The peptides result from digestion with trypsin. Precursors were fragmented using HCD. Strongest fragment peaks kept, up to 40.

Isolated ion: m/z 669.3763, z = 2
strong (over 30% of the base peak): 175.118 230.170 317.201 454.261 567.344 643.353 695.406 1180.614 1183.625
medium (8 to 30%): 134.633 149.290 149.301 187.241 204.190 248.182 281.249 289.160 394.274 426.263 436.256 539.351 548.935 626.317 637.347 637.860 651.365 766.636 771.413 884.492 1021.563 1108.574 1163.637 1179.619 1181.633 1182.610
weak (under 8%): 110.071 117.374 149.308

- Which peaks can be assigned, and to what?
  y1 +R (175.118), y2 +N (289.160), y6 (643.353), y7 +Q (771.413), y8 +I (884.492), y9 +H (1021.563), b1 +(tmt)-S (317.201), b2 +H (454.261), b3 +I (567.344), b4 +Q (695.406), b9 (1163.637), y6-NH3 (626.317), b2-H2O (436.256), a2 (426.263), a3 (539.351), immonium H (110.071), tag ion (230.170)

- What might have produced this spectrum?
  {"(tmt)-SHIQPGTVNR": 0.99}